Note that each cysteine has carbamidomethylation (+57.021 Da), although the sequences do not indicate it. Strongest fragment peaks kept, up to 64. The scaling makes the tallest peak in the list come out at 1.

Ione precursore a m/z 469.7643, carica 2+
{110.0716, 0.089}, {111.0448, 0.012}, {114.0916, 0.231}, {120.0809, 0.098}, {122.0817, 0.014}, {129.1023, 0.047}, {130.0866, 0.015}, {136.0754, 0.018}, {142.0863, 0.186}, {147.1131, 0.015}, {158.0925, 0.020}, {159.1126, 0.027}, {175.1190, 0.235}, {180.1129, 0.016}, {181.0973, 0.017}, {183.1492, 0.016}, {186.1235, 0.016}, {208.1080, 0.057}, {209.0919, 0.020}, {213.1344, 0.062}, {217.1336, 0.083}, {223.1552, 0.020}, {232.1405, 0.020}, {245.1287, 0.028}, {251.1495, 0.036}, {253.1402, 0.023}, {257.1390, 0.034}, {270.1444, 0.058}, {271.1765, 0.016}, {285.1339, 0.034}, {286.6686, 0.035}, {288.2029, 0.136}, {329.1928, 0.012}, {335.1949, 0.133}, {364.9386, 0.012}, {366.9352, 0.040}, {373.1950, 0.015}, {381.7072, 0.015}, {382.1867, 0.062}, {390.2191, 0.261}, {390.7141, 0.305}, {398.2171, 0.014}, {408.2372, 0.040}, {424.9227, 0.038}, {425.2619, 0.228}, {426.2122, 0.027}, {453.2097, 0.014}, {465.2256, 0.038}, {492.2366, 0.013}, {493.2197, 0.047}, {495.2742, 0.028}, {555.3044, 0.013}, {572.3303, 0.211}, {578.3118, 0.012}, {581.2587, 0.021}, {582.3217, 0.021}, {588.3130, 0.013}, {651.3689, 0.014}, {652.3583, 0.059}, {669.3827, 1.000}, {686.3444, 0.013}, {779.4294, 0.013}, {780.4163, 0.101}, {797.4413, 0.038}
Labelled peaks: y1 = 175.1190 | y2 = 288.2029 | y3 = 425.2619 | y4 = 572.3303 | y4++ = 286.6686 | y5 = 669.3827 | y5++ = 335.1949 | y6 = 797.4413 | b1 = 142.0863 | b2 = 270.1444 | y1-NH3 = 158.0925 | y2-NH3 = 271.1765 | y3-NH3 = 408.2372 | y4-NH3 = 555.3044 | y5-NH3 = 652.3583 | y6-NH3 = 780.4163 | y6-NH3++ = 390.7141 | a1 = 114.0916 | internal-PF-CO = 217.1336 | internal-HL-CO = 223.1552 | internal-PF = 245.1287 | internal-HL = 251.1495 | internal-FH-CO = 257.1390 | internal-FH = 285.1339 | internal-PFH = 382.1867 | internal-FHL = 398.2171 | internal-PFHL = 495.2742 | Imm-H = 110.0716 | Imm-F = 120.0809
Top hit: [Acetyl]-VQPFHLR - high, 99%
Modified residues: acetylation on the N-terminus
Molecular formula: C44H67N13O10
Error: +0.7 ppm
Taxon: Homo sapiens
Stretches of unproven order: none

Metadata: The sample is from Homo sapiens. Fragmentation: HCD.